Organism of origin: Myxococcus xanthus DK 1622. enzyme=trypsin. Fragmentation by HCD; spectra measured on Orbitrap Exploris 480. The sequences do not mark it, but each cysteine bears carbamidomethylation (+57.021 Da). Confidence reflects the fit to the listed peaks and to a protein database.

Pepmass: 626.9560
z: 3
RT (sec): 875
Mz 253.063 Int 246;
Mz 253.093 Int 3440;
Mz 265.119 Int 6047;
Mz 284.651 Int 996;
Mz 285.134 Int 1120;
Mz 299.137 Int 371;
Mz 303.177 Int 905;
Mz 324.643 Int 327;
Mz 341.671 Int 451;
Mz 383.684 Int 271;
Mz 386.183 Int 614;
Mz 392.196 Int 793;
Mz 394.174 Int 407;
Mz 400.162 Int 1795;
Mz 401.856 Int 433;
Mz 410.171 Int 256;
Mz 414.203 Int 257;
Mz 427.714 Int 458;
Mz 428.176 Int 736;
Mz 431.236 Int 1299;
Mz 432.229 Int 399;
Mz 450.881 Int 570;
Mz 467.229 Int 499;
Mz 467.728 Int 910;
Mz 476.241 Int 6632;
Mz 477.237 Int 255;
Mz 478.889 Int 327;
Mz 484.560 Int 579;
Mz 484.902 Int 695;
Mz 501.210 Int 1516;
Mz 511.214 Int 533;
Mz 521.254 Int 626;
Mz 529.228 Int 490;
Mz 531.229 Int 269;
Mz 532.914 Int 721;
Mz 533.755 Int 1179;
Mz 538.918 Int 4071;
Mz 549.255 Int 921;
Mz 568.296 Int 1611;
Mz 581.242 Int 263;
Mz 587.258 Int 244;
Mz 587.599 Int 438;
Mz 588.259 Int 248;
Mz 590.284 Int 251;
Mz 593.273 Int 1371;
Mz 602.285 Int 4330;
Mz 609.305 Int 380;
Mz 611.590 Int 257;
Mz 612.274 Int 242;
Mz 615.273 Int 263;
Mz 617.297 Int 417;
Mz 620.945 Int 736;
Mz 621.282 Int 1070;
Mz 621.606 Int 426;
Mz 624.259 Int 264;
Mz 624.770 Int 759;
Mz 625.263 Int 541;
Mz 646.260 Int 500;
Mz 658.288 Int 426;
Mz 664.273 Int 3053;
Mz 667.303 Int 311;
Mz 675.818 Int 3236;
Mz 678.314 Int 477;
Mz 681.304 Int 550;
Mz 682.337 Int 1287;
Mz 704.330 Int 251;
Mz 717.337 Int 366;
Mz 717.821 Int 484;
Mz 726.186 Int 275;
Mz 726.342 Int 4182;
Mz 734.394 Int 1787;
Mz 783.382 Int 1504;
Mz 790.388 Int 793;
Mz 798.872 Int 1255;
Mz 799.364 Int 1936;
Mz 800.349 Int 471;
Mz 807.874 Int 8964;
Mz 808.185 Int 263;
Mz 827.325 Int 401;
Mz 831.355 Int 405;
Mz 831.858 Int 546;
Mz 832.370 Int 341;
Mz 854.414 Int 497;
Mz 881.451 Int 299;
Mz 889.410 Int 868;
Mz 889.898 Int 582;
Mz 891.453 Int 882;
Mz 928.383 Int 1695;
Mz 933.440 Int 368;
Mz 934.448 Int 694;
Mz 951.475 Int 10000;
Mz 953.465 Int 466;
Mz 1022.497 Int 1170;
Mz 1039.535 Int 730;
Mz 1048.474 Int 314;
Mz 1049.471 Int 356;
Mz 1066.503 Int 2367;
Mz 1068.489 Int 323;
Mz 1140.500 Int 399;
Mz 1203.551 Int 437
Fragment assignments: 253.093 (int HD), 265.119 (b2), 284.651 (y4^2), 285.134 (int FH), 303.177 (y2), 341.671 (y5^2), 383.684 (y6-NH3^2), 386.183 (int TFH), 392.196 (y6^2), 400.162 (int FHD), 410.171 (b3-H2O), 427.714 (y7^2), 431.236 (y3), 467.728 (y8-NH3^2), 476.241 (y8^2), 484.560 (y12^3), 501.210 (int TFHD), 511.214 (b4-H2O), 529.228 (b4), 533.755 (y9^2), 538.918 (y13^3), 568.296 (y4), 593.273 (y10-H2O^2), 602.285 (y10^2), 620.945 (precursor-H2O^3), 621.282 (precursor-NH3^3), 658.288 (b5-H2O), 667.303 (y11-NH3^2), 675.818 (y11^2), 682.337 (y5), 717.337 (y12-H2O^2), 726.342 (y12^2), 783.382 (y6), 798.872 (y13-H2O^2), 799.364 (y13-NH3^2), 807.874 (y13^2), 889.410 (y14^2), 928.383 (b7), 934.448 (y8-NH3), 951.475 (y8), 1049.471 (y9-NH3), 1066.503 (y9), 1203.551 (y10)
Peptide matches:
1. TYYTFHDPATNHQQR (prob. 99%)
Chemical formula: C83H115N25O26 | Calculated monoisotopic mass: 1877.8445 Da | Precursor mass error: +0.9 ppm | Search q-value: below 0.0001 | Source protein: LysM domain protein (MXAN_0563, Q1DEU1) | Residues: 482-496 | Measured neutral mass: 1877.846 Da | Residues whose order the peaks leave open: Q14-R15